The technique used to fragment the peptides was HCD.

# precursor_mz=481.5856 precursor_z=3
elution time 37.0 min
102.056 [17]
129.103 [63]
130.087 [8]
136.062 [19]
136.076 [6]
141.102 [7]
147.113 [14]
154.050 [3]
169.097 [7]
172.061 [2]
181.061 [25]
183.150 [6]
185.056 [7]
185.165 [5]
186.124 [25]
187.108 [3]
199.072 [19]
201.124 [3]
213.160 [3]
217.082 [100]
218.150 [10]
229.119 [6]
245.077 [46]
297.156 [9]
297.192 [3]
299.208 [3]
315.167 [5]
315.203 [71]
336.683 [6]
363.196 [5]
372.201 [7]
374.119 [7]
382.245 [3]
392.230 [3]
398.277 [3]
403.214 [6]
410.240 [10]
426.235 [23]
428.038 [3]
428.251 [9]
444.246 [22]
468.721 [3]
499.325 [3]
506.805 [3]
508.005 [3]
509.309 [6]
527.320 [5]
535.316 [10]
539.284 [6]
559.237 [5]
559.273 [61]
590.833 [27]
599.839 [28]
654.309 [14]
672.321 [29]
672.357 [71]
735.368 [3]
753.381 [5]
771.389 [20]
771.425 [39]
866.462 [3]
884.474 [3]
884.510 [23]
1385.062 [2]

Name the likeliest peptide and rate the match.
DEEGKLVIDEPAK - very high, 99%

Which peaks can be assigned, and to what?
102.056 (imm(E)); 129.103 (y1-H2O); 130.087 (y1-NH3); 141.102 (internal PA-CO); 147.113 (y1); 169.097 (internal PA); 185.165 (internal LV-CO); 186.124 (internal GK); 201.124 (y2-NH3); 213.160 (internal LV); 217.082 (a2); 218.150 (y2); 229.119 (internal ID); 245.077 (b2); 297.156 (internal EGK-H2O); 297.192 (y3-H2O); 299.208 (internal GKL); 315.167 (internal EGK); 315.203 (y3); 336.683 (y6(2+)); 374.119 (b3); 398.277 (internal GKLV); 426.235 (y4-H2O); 428.251 (internal EGKL); 444.246 (y4); 506.805 (y9(2+)); 535.316 (y10(2+)); 559.237 (b5); 559.273 (y5); 590.833 (y11-H2O(2+)); 599.839 (y11(2+)); 654.309 (b6-H2O); 672.321 (b6); 672.357 (y6); 753.381 (b7-H2O); 771.389 (b7); 771.425 (y7); 866.462 (b8-H2O); 884.474 (b8); 884.510 (y8)

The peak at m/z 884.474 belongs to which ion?
Peak m/z 884.474 -> b8: the first 8 residues (DEEGKLVI), charge 1+.

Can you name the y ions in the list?
y1, y2, y3, y4, y5, y6, y7, y8, y9, y10 and y11.

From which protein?
Hepatoma-derived growth factor (HDGF, P51858), residues 134 to 146.